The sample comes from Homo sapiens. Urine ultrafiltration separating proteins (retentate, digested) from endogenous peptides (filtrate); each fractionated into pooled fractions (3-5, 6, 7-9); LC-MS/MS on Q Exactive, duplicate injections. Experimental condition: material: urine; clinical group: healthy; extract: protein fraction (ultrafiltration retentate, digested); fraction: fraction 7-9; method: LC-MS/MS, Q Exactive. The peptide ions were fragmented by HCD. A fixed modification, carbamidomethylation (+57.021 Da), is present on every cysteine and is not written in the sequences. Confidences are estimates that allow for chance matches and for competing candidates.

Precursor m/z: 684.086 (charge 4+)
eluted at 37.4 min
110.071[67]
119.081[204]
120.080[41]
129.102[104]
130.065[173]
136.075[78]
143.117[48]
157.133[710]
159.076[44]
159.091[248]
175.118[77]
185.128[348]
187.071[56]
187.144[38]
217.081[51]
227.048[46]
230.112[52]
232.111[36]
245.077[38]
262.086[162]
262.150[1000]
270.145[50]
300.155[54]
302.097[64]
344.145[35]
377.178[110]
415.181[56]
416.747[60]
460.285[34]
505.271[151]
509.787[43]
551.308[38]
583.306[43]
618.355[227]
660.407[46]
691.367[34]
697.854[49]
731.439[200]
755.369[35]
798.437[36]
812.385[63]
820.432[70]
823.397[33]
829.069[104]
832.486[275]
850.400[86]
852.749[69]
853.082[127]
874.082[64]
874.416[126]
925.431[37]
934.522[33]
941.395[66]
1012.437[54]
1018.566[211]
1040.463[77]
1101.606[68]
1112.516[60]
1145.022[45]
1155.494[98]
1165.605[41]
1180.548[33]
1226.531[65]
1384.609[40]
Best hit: LADDLYRYDVDTQM[Oxidation]WTILKDSR, 0.99
Chemical formula: C120H185N31O40S
Calculated mass: 2732.3116 Da
Explained intensity: 68%
Backbone bonds with an ion: 15 of 21
Precursor neutral mass: 2732.315 Da
Residues the ladder does not order: L5-V10, T12-Q13
Annotated peaks: [(136.075, "imm. Y"), (157.133, "a2"), (159.076, "internal AD-CO"), (159.091, "imm. W"), (175.118, "y1"), (185.128, "b2"), (187.071, "internal AD"), (217.081, "internal DT"), (230.112, "internal TQ"), (262.150, "y2"), (300.155, "b3"), (302.097, "internal ADD"), (344.145, "internal DDL"), (377.178, "y3"), (415.181, "b4"), (416.747, "y7²⁺"), (505.271, "y4"), (509.787, "y8²⁺"), (551.308, "y9-CH4SO²⁺"), (583.306, "y9²⁺"), (618.355, "y5"), (697.854, "y11²⁺"), (731.439, "y6"), (755.369, "y12²⁺"), (832.486, "y7"), (850.400, "y20³⁺"), (874.082, "y21³⁺"), (874.416, "y21³⁺ M+1"), (1018.566, "y8"), (1101.606, "y9-CH4SO"), (1165.605, "y9")]